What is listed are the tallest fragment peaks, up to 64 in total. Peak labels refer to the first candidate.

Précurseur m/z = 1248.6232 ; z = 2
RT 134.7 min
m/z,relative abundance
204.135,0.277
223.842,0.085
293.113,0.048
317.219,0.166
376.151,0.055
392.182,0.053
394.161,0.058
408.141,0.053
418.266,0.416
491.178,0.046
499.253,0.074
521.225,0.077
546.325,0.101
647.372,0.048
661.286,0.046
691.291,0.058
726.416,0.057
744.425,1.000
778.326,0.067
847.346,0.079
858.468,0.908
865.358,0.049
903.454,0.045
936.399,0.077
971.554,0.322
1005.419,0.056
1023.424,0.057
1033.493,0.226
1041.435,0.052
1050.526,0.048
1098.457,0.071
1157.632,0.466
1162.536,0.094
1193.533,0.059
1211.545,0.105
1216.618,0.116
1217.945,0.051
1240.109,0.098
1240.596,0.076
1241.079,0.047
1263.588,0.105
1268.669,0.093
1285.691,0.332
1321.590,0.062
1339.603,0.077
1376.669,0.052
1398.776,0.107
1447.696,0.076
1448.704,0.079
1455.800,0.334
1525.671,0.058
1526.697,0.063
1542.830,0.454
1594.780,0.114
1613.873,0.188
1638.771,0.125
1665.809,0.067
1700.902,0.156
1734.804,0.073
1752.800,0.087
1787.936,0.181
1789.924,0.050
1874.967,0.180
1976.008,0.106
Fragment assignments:
204.135,y2 +GK
317.219,y3 +L
418.266,y4 +T
546.325,y5 +Q
647.372,y6 +T
744.425,y7 +P
858.468,y8 +N
971.554,y9 +L
1157.632,y10 +W
1285.691,y11 +Q
1398.776,y12 +L
1455.800,y13 +G
1542.830,y14 +S
1613.873,y15 +A
1700.902,y16 +S
1787.936,y17 +S
1874.967,y18 +S
1976.008,y19 +T
392.182,b3 +IDY
521.225,b4 +E
1041.435,b10
1098.457,b11 +G
1211.545,b12 +L
1339.603,b13 +Q
1525.671,b14 +W
1638.771,b15 +L
1752.800,b16 +N
726.416,y7-18
1268.669,y11-17
691.291,b6-18
778.326,b7-18
865.358,b8-18
936.399,b9-18
1023.424,b10-18
1193.533,b12-18
1321.590,b13-18
1734.804,b16-18
1240.109,precursor-17^2
293.113,internal YE
376.151,internal YET-18
394.161,internal YET
408.141,internal DYE
Possible peptides: {"IDYETSSSASGLQWLNPTQTLGK": 0.99}
Error: +5.5 ppm; Matched intensity: 81%; Cleavages seen: 19 of 22; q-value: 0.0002; Neutral mass: 2495.232 Da; Order not shown by the fragments: I1-Y3, G22-K23

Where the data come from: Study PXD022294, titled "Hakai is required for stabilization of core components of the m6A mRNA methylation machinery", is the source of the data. Material from Drosophila melanogaster was analysed. Sample conditions: strain: S2R+; material: cells; silac mix: Hakai knockdown (heavy) vs lacZ control knockdown (light), forward. The digest was prepared with trypsin. Data were collected with HCD fragmentation on Q Exactive Plus.